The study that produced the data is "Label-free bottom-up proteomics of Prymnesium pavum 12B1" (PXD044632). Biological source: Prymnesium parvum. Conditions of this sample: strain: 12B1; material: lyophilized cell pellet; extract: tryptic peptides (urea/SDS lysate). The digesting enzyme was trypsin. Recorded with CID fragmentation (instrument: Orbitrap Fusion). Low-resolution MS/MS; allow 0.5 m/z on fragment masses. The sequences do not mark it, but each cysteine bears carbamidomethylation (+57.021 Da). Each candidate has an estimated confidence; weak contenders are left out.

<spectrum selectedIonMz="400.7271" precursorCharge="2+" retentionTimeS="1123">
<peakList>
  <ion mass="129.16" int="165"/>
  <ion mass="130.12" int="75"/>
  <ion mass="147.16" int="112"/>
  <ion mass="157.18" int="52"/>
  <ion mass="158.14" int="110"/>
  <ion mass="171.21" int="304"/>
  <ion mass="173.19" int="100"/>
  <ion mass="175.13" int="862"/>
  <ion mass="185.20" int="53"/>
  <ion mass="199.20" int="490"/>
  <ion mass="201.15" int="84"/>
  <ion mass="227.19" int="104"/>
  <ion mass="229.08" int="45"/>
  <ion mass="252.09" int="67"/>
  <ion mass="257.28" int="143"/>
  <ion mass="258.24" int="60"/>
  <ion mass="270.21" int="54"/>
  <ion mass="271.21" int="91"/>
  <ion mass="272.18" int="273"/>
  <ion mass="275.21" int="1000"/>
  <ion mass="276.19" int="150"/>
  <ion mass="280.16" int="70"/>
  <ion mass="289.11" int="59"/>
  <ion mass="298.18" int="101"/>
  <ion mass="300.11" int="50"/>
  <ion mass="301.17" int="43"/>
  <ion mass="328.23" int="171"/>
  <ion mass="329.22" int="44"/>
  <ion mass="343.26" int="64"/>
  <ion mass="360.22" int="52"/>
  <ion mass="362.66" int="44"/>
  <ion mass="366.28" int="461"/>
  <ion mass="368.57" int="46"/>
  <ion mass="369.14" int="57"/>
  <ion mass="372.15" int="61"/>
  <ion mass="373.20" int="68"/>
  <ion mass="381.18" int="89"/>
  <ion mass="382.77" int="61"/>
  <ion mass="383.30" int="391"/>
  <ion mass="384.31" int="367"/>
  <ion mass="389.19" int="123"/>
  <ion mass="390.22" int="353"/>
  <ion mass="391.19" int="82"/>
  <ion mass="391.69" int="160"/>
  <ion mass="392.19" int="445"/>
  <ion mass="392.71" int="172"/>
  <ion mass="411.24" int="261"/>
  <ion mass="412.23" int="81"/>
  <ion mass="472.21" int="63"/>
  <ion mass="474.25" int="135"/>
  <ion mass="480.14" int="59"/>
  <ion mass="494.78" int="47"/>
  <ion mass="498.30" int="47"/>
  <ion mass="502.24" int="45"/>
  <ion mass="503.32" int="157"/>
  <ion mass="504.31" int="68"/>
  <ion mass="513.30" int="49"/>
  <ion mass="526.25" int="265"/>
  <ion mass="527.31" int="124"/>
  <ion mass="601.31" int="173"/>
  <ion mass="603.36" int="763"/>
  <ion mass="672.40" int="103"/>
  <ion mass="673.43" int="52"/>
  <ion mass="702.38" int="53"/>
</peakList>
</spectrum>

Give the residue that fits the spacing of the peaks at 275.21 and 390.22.
Gap of 115.01 observed, consistent with residue mass 115.03 for aspartate (D).

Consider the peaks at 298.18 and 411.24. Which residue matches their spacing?
The spacing of 113.06 matches leucine or isoleucine (L/I), whose residue mass is 113.08.

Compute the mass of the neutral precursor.
Subtract 1.00728 from the m/z and multiply the result by 2: 799.440 Da.

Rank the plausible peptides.
#1 (pyro)-QSVIDKK	0.99

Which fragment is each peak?
147.16 y1; 275.21 y2; 390.22 y3; 503.32 y4; 199.20 b2; 298.18 b3; 411.24 b4; 526.25 b5; 257.28 y2-H2O; 372.15 y3-H2O; 373.20 y3-NH3; 672.40 y6-NH3; 280.16 b3-H2O; 171.21 a2; 270.21 a3; 498.30 a5; 392.19 prec-H2O^2; 391.19 y3 iso1; 412.23 b4 iso1; 504.31 y4 iso1; 527.31 b5 iso1; 673.43 y6-NH3 iso1

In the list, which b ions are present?
b2, b3, b4 and b5.

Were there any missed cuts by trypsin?
Count: 1. Location: after K6.